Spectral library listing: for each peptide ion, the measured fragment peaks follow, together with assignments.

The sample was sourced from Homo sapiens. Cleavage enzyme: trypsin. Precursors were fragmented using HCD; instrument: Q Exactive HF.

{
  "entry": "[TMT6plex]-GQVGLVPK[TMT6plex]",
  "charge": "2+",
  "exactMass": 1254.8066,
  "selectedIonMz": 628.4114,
  "moz": [110.072,119.049,120.081,136.076,141.102,156.077,173.150,175.119,175.156,176.160,176.166,186.153,188.160,188.166,212.103,227.142,229.167,230.170,230.177,235.119,240.134,248.181,248.187,253.130,259.197,270.181,273.212,273.219,287.192,297.192,301.207,301.214,304.219,315.203,316.218,317.203,344.213,376.276,384.296,387.255,400.276,415.250,453.277,473.329,481.272,486.324,512.307,514.319,571.340,572.397,597.396,625.390,656.429,684.424,694.413,712.423,726.437,742.502,755.498,783.493,841.570,1097.690,1098.686,1100.700],
  "rel": [22,3,3,37,3,13,5,5,2,4,4,6,6,3,4,8,3,64,20,10,3,32,19,9,5,3,5,3,15,3,7,8,4,4,3,2,8,18,3,14,3,36,5,100,6,14,15,13,39,11,5,8,29,66,6,6,3,6,12,34,2,4,5,3],
  "ann": ["","","","","","","","","","","","","","","","","","cleaved tag","","","","","","","a1","internal VGL","","","b1","","","","","","","","","y1","","a2","","b2","","y2","","a3","","b3","b4","y3","","","a5","b5","","","","y5","a6","b6","y6","","",""]
}
Estimated probability: 0.99

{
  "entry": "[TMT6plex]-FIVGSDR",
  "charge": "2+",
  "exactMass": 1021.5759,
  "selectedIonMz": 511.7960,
  "moz": [110.072,112.087,113.071,115.087,116.071,120.081,157.061,157.108,158.056,158.092,173.150,175.119,185.165,186.153,188.160,195.125,203.066,212.103,213.160,219.113,220.110,222.123,223.120,230.113,230.170,230.176,233.165,242.077,248.181,255.109,261.160,273.119,290.146,332.197,336.203,342.141,349.243,359.156,360.151,376.276,377.238,399.162,417.173,434.199,462.328,489.339,490.323,499.214,516.242,533.268,561.397,589.391,646.352,646.412,705.450,733.444,793.419,847.431,848.472,850.443,864.457,865.457,867.466,868.465],
  "rel": [3,12,3,7,15,11,3,3,7,27,5,100,7,7,8,3,4,4,4,6,4,4,8,3,72,7,5,5,4,6,5,13,4,4,5,3,22,4,6,3,56,5,12,10,14,3,55,3,8,13,5,19,17,17,4,5,11,5,8,7,21,26,19,31],
  "ann": ["","R-17 immonium","","","","F immonium","","y1-18","","y1-17","","y1","internal IV-28","","","","internal SD","","internal IV","","","","","","cleaved tag","","","","","","","y2-17","y2","","","","a1","internal VGSD","y3-17","","b1","","y4-17","y4","a2","","b2","","y5-17","y5","a3","b3","y6","b4","a5","b5","","","b6","","","","",""]
}
Estimated probability: 0.99

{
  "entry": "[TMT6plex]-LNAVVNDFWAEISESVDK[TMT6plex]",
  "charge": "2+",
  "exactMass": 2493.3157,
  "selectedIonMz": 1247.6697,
  "moz": [110.072,120.081,136.076,138.055,159.092,173.150,175.119,175.156,186.087,186.153,188.160,201.124,204.087,226.118,229.167,230.077,230.170,230.176,245.077,248.181,258.124,285.156,304.372,315.259,329.145,334.155,343.254,360.281,361.211,376.276,377.146,387.166,429.302,432.251,457.297,458.282,491.303,500.339,500.360,528.335,590.372,599.408,627.403,677.403,692.400,698.476,726.471,806.447,840.513,893.478,935.466,938.513,955.541,1006.561,1062.521,1074.614,1085.584,1102.611,1135.605,1206.641,1260.693,1288.693,1289.691,1360.729],
  "rel": [2,10,5,5,14,6,5,3,3,6,5,2,2,2,3,3,100,5,2,3,2,4,3,18,4,3,26,4,2,61,3,3,5,3,49,3,15,35,2,68,3,15,49,13,2,3,17,3,5,13,3,2,25,6,2,3,2,10,4,5,2,2,3,3],
  "ann": ["","F immonium","","","W immonium","","","","internal NA","","","internal IS","","","","internal ND","cleaved tag","","","","internal WA","internal NAV","","a1","internal VND","internal FW","b1","","","y1","internal NDF","internal WAE","a2","","b2","","y2","a3","","b3","y3","a4","b4","y4","","a5","b5","y5","b6","y6","","b7-17","b7","y7","","a8","b8-17","b8","y8","y9","a9","b9","b9 M+1",""]
}
Estimated probability: 0.99

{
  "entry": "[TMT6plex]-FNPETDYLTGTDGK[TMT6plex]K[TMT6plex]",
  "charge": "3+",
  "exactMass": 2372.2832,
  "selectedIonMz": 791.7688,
  "moz": [120.081,136.076,155.126,173.150,176.160,186.153,188.160,195.076,199.108,212.103,227.103,229.167,230.170,230.175,248.181,310.140,328.150,349.244,376.276,377.239,380.145,395.781,415.286,425.166,433.297,443.177,446.260,453.295,463.286,491.281,492.265,532.329,561.392,578.245,582.853,632.429,633.429,635.439,636.436,639.395,689.382,717.377,720.926,818.423,828.963,905.582,906.526,909.533,933.451,942.011,942.513,1006.631,1007.574,1010.581,1063.651,1068.520,1096.515,1108.586,1164.699,1209.599,1277.783,1283.719,1286.730,1583.740],
  "rel": [5,29,3,8,6,7,8,3,5,3,9,3,100,3,6,4,4,20,15,31,3,37,4,4,4,11,4,3,16,52,3,5,3,3,7,7,11,7,12,5,6,13,7,4,3,5,3,4,47,3,5,3,3,4,12,4,10,4,16,3,5,3,3,3],
  "ann": ["F immonium","Y immonium","","","","","","","internal PE-28","internal NP","internal PE","","cleaved tag","","","internal PET-18","internal PET","a1","y1","b1","internal TDY","y3^2","internal GK[TMT6plex]","","","internal PETD","","y4^2","a2","b2","","y6^2","","","y7^2","","","","","y8^2","a4","b4","y9^2","b5","y11^2","y4","","","b6","y13^2","y13^2 M+1","y5","","","y6","a7","b7","","y7","b8","y8","","","b12"]
}
Estimated probability: 0.98

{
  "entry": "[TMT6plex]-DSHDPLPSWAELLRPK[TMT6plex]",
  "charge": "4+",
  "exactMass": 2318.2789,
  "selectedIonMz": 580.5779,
  "moz": [110.072,111.056,120.081,136.076,157.097,159.092,169.134,183.149,185.092,196.060,211.144,213.087,230.170,230.176,248.181,262.145,271.150,285.148,306.669,333.656,342.661,345.197,353.161,371.171,376.276,384.296,391.188,404.234,414.218,428.302,431.245,432.229,443.288,473.329,497.380,528.343,541.294,556.372,569.288,586.315,612.403,621.382,651.454,664.898,666.302,675.339,684.315,697.460,703.440,713.424,725.486,742.513,831.499,845.444,855.597,953.520,984.641,1055.678,1174.672,1241.758,1267.717,1268.716,1271.724,1328.789],
  "rel": [29,4,25,5,9,28,5,25,13,10,4,4,31,4,5,6,67,30,12,6,100,22,6,5,15,9,15,10,4,9,4,27,8,35,5,8,9,10,14,7,9,15,4,25,4,8,69,8,5,50,5,5,7,6,5,5,8,12,4,5,6,12,13,7],
  "ann": ["H immonium","","","","internal PS-28","W immonium","","internal PL-28","internal PS","","internal PL","internal DP","cleaved tag","","","","","b3^2","","b4-18^2","b4^2","b1","internal PSW-18","internal PSW","y1","","b5^2","a2","b2-18","y5^2","","b2","","y2","","y7^2","a3","","b3","","y3-17","y8^2","","y9^2","b4-18","","b4","","","y10^2","y4-17","y4","","","y5","","y6","y7","","y8","","","","y9"]
}
Estimated probability: 0.99

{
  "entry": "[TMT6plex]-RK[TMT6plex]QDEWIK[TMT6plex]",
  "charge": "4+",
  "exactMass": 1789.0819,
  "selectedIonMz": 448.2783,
  "moz": [110.072,113.060,132.081,133.086,159.092,170.060,173.150,175.119,176.160,188.160,208.304,218.150,219.147,230.170,230.176,239.183,247.197,248.181,281.869,291.201,296.876,305.548,329.208,329.543,331.254,344.249,349.758,359.250,363.226,363.755,372.268,372.557,376.276,413.787,414.748,415.248,415.761,416.752,425.252,427.785,434.584,436.298,457.819,480.284,480.797,485.298,489.360,493.811,535.822,544.335,544.660,544.993,545.662,549.819,558.333,628.862,637.375,642.858,651.372,675.440,738.420,740.935,804.483,812.463],
  "rel": [8,4,9,4,58,6,4,10,5,7,4,4,4,65,4,8,4,11,8,5,4,43,4,72,4,4,6,4,17,12,7,19,100,5,4,6,8,4,12,7,4,4,5,6,4,49,44,40,13,10,6,10,10,25,20,7,14,4,8,12,5,4,9,4],
  "ann": ["","","","","W immonium","","","","","","","","","cleaved tag","","","","","","b3^3","","","","b4^3","","","","y1-17","","b2-17^2","b2^2","b5^3","y1","","","","","","","b3-17^2","b6^3","b3^2","","","","b4-17^2","y2","b4^2","","","","","","b5-17^2","b5^2","","","b6-17^2","b6^2","y3","","","y4",""]
}
Estimated probability: 0.99